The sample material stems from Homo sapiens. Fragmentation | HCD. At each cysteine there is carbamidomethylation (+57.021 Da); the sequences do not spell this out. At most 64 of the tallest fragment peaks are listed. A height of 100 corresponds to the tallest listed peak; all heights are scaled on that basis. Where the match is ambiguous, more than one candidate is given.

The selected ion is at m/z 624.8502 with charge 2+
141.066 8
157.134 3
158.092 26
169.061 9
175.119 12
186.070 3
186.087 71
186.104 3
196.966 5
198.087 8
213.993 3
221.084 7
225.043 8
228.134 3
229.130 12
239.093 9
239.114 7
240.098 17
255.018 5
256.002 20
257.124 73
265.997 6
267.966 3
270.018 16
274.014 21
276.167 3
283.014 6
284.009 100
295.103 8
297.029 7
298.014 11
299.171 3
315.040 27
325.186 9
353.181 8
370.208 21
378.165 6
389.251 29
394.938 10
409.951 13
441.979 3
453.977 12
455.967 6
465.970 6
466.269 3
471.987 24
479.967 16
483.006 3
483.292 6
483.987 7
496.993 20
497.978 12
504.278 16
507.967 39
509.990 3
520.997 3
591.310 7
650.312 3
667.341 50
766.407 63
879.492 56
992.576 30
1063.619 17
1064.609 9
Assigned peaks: [(175.119, "y1 +R"), (276.167, "y2 +T"), (389.251, "y3 +I"), (504.278, "y4 +D"), (667.341, "y5 +Y"), (766.407, "y6 +V"), (879.492, "y7 +L"), (992.576, "y8 +L"), (1063.619, "y9 +A"), (186.087, "b2 +NA"), (257.124, "b3 +A"), (370.208, "b4 +L"), (483.292, "b5 +L"), (650.312, "y5-NH3"), (169.061, "b2-NH3"), (239.114, "b3-H2O"), (240.098, "b3-NH3"), (353.181, "b4-NH3"), (466.269, "b5-NH3"), (158.092, "a2"), (229.130, "a3"), (378.165, "int(VYD)")]
Peptide candidates: {"NAALLVYDITR": "99%"}
Modified residues: none
Molecular formula: C56H93N15O17
Calculated monoisotopic mass: 1247.6874 Da
Precursor error: -1.2 ppm
Share of listed intensity explained: 52%
Cleavages seen: 9 of 10
Protein: Ras-related protein Rab-17 (RAB17, Q9H0T7)
Location: 92-102
Taxon: Homo sapiens
Precursor neutral mass: 1247.686 Da